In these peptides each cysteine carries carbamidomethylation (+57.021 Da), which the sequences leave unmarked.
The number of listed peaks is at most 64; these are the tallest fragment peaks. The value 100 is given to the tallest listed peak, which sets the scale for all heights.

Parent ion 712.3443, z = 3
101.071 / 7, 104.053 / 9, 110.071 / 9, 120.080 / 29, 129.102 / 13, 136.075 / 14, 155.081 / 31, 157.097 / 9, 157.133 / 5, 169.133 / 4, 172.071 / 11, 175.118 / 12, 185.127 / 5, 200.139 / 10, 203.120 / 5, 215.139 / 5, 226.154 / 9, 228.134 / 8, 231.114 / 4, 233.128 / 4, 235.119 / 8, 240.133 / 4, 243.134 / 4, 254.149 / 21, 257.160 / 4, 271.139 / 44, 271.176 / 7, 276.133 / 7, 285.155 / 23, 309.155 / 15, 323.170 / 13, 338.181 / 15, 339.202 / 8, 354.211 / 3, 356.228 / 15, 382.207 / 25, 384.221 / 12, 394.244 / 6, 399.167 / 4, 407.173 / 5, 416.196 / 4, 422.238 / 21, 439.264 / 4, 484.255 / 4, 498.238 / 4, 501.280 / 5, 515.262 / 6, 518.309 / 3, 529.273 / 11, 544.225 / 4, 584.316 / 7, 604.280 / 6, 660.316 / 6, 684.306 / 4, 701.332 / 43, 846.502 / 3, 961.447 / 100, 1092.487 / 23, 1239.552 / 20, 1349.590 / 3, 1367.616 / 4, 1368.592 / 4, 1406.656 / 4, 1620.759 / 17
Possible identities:
1) VGNLMPGVQFMPYPHEYR: 0.99
PTMs: none; Molecular formula: C98H143N25O25S2; Calculated mass: 2134.0128 Da; Backbone bonds with an ion: 12 of 17
Marked peaks: 101.071 imm(Q) | 104.053 imm(M) | 110.071 imm(H) | 120.080 imm(F) | 129.102 a2 | 136.075 imm(Y) | 155.081 internal-PG | 157.097 b2 | 172.071 internal-GN | 175.118 y1 | 200.139 internal-NL-CO | 228.134 internal-NL | 235.119 internal-PH | 254.149 internal-PGV | 271.139 b3 | 276.133 internal-QF | 285.155 internal-GNL | 338.181 y2 | 356.228 a4 | 382.207 internal-PGVQ | 384.221 b4 | 407.173 internal-QFM | 416.196 internal-GNLM | 498.238 b5-NH3 | 515.262 b5 | 529.273 internal-PGVQF | 604.280 y4 | 660.316 y16³⁺ | 684.306 y10²⁺ | 701.332 y5 | 961.447 y7 | 1092.487 y8 | 1239.552 y9 | 1349.590 y10-H2O | 1367.616 y10 | 1620.759 y13

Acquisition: Digested with trypsin. Tandem mass spectra were obtained on Q Exactive. These are deconvoluted peaks, so an ion of higher charge, the precursor included, can appear at its 1+ m/z.